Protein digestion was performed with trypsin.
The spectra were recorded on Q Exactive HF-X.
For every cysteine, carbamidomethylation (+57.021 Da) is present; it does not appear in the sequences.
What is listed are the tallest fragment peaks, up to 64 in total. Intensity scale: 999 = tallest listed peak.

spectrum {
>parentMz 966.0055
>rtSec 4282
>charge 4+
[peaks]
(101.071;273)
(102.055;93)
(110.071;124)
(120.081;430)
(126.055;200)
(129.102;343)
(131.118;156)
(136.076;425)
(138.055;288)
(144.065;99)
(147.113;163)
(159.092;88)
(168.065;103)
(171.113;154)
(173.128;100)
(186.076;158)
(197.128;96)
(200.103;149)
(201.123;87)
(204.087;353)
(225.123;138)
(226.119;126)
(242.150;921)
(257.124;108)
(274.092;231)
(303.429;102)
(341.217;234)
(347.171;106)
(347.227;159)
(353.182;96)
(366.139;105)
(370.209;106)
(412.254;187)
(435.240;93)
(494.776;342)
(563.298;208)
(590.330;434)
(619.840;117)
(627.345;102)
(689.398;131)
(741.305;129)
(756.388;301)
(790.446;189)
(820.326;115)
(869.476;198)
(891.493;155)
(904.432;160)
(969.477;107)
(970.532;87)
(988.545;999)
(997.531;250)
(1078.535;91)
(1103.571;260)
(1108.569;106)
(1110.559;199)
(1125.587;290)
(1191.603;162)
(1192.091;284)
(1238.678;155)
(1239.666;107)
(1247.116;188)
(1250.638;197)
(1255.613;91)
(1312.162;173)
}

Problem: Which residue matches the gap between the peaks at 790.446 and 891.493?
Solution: The two peaks differ by 101.047; this matches threonine (T), residue mass 101.048.

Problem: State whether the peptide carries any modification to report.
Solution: The answer is no.

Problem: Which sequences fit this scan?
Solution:
1. LQVASQELQQLLQYVQALHQEYFDPTTVGWTVK, 99%

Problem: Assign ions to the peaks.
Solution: 988.545 y9, 242.150 b2, 590.330 y5, 120.081 imm F, 136.076 imm Y, 129.102 y1-H2O, 494.776 y9++, 756.388 b7, 1125.587 b10, 101.071 imm Q, 1103.571 y10, 997.531 b9, 341.217 b3, 869.476 b8, 1250.638 y11, 790.446 y7, 1247.116 y21-NH3++, 412.254 b4, 1312.162 y22++, 147.113 y1, 904.432 y15++, 347.227 y3, 1238.678 b11, 891.493 y8, 171.113 int. VA, 200.103 int. QA, 225.123 b2-NH3, 689.398 y6, 110.071 imm H, 257.124 int. QQ, 370.209 int. LQQ, 1108.569 b10-NH3, 627.345 b6, 173.128 int. TV-CO, 102.055 imm E, 1255.613 y21++, 159.092 imm W, 201.123 int. TV, 970.532 y9-H2O

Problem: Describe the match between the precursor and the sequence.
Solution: Error +3.7 ppm vs. calculated m/z 966.0019.

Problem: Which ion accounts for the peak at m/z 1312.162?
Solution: The identity of the m/z 1312.162 peak is y22++: the last 22 residues (LQYVQALHQEYFDPTTVGWTVK), charge 2+.

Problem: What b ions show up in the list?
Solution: b2, b3, b4, b6, b7, b8, b9, b10 and b11.

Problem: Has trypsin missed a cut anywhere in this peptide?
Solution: No.